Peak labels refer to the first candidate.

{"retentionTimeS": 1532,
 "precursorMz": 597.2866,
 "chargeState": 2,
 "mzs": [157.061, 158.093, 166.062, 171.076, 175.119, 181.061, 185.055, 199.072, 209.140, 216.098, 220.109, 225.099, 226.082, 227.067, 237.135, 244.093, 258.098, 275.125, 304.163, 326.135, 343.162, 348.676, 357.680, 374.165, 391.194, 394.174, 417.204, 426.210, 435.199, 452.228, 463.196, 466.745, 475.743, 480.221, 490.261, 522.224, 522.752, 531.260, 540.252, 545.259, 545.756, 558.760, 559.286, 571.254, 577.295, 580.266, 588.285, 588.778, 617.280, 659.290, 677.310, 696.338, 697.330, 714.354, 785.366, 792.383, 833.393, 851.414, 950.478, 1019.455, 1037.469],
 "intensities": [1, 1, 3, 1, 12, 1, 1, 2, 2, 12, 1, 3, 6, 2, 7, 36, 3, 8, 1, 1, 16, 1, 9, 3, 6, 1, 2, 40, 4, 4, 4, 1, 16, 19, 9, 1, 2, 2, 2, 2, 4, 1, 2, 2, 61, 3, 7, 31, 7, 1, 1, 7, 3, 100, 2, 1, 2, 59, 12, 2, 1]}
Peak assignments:
158.09 → y1-NH3
175.12 → y1
209.14 → VH-CO internal
216.10 → a2
225.10 → HS internal
226.08 → b2-H2O
227.07 → b2-NH3
237.14 → VH internal
244.09 → b2
275.13 → HH internal
304.16 → y2
326.14 → b3-NH3
343.16 → b3
348.68 → y6-H2O²⁺
357.68 → y6²⁺
374.17 → y3-NH3
391.19 → y3
417.20 → y7-H2O²⁺
426.21 → y7²⁺
452.23 → a4
463.20 → b4-NH3
475.74 → y8²⁺
480.22 → b4
490.26 → y4
531.26 → y9-H2O²⁺
559.29 → y5-H2O
577.30 → y5
588.29 → parent-H2O²⁺
588.78 → parent-NH3²⁺
617.28 → b5
696.34 → y6-H2O
697.33 → y6-NH3
714.35 → y6
785.37 → b7-H2O
851.41 → y7
950.48 → y8
1019.46 → b9
Suggested sequence: NEVHHSVSER
Reliability: firm
Molecular formula: C48H76N18O18
Theoretical neutral mass: 1192.5585 Da
Precursor error: +0.1 ppm
Bond coverage: 8 of 9
Neutral mass: 1192.559 Da

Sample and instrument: Species: Arabidopsis thaliana. The proteins had been digested by trypsin.